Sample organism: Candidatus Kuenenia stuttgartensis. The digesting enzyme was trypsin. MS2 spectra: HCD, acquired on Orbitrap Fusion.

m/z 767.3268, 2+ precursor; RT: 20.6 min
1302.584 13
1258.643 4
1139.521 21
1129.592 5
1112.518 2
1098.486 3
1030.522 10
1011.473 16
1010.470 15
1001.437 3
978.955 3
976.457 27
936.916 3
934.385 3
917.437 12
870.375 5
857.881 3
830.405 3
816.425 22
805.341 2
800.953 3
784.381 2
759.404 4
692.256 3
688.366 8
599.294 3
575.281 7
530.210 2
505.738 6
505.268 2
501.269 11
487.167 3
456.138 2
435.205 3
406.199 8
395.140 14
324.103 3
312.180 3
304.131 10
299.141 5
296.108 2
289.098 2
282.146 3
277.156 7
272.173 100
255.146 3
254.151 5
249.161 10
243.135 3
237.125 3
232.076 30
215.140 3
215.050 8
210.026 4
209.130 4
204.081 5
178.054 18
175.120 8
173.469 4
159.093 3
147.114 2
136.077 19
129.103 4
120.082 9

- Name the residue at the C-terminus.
  Residue: arginine (R).

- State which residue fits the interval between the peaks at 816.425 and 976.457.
  Measured gap 160.032 versus residue mass 160.031: a match to cysteine (C) with carbamidomethylation.

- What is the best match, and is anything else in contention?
  AC[Carbamidomethyl]YYC[Carbamidomethyl]GALTSDPR
Confidence in the match: very strong, 99%
Alternative assignments: none

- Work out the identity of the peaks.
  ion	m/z
immonium Y	136.077
y1	175.120
a2	204.081
internal-LT	215.140
b2	232.076
y2-NH3	255.146
y2	272.173
internal-C[Carbamidomethyl]GA	289.098
internal-C[Carbamidomethyl]Y-CO	296.108
internal-C[Carbamidomethyl]Y	324.103
b3	395.140
internal-C[Carbamidomethyl]YY	487.167
y5	575.281
y6	688.366
y7	759.404
y8	816.425
y9	976.457
y10	1139.521
y11	1302.584

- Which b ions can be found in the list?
  b2 and b3.

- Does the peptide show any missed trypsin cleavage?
  The peptide contains none.